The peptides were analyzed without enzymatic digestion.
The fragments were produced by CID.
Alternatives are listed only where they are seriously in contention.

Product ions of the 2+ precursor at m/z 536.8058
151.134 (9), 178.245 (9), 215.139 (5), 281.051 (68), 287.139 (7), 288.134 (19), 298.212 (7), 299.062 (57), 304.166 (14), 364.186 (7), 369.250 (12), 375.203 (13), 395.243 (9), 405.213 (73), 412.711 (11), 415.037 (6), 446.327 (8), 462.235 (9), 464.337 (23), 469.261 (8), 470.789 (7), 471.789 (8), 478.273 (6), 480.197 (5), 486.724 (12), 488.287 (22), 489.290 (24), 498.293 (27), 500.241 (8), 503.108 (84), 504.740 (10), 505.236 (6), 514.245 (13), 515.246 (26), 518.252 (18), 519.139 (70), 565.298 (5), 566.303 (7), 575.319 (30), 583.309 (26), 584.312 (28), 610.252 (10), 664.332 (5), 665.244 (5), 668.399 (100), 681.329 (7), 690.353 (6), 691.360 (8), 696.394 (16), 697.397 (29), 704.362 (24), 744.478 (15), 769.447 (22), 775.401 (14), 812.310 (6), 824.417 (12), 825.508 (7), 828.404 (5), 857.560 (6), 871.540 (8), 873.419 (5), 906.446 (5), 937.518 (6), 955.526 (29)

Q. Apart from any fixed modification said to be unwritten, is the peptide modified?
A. Nope.

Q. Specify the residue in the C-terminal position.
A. V, that is, valine.

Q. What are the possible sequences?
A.
1) ALLAEGITWV (99%)

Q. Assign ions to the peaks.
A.
b(3)	298.212
y(2)	304.166
b(4)	369.250
y(3)	405.213
b(5)	498.293
y(5)	575.319
b(7)	668.399
y(6)	704.362
b(8)	769.447
y(7)	775.401
b(9)-H2O	937.518
b(9)	955.526